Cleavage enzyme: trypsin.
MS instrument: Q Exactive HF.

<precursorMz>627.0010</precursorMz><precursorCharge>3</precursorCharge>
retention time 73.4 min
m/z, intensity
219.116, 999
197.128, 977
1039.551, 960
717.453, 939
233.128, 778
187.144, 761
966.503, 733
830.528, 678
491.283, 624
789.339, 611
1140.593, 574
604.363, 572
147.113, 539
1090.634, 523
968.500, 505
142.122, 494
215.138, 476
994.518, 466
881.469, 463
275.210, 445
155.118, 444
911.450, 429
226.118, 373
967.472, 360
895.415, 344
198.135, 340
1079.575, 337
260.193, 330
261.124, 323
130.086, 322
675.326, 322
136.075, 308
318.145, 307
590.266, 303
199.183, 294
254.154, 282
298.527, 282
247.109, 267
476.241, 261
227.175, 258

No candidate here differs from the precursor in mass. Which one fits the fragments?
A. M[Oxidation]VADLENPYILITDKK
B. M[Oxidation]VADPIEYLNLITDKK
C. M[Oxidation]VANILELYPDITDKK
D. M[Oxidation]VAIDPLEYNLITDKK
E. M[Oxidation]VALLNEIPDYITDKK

A

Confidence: 0.99
Assigned peaks: y1 (147.113) | y2 (275.210) | y4 (491.283) | y5 (604.363) | y6 (717.453) | y7 (830.528) | y9 (1090.634) | b2 (247.109) | b3 (318.145) | b7 (789.339) | y1-NH3 (130.086) | a2 (219.116) | imm(Y) (136.075)